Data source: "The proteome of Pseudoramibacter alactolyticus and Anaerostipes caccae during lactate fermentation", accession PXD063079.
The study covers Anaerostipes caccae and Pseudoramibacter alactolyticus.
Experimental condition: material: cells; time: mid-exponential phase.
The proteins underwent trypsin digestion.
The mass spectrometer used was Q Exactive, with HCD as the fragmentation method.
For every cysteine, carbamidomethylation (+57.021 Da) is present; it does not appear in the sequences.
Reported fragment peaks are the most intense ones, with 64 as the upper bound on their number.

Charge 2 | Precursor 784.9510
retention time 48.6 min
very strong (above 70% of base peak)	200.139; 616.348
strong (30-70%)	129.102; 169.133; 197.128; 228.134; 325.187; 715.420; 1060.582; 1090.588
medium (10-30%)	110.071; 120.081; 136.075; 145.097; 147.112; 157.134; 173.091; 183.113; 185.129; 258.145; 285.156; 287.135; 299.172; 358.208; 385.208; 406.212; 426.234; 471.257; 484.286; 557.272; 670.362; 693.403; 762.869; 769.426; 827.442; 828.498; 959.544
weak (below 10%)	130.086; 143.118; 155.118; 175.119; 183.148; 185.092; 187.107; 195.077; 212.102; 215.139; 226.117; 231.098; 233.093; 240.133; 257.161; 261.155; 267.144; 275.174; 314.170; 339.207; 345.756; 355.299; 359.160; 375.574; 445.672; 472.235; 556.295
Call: IAPVQTMIVPIMQK (0.99)
Mods: none | Calculated mass: 1567.8830 Da | Precursor error: +2.8 ppm | Intensity explained: 42% | Bonds covered: 9 of 13 | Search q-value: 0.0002 | Taxon: Anaerostipes caccae | Residues whose order the peaks leave open: I1-A2, P3-Q5, P10-I11
Fragment matches:
147.112 → y1+
275.174 → y2+
406.212 → y3+
616.348 → y5+
715.420 → y6+
828.498 → y7+
959.544 → y8+
1060.582 → y9+
185.129 → b2+
129.102 → y1-H2O+
130.086 → y1-NH3+
257.161 → y2-H2O+
258.145 → y2-NH3+
157.134 → a2+
325.187 → PVQ internal
426.234 → PVQT internal
557.272 → PVQTM internal
670.362 → PVQTMI internal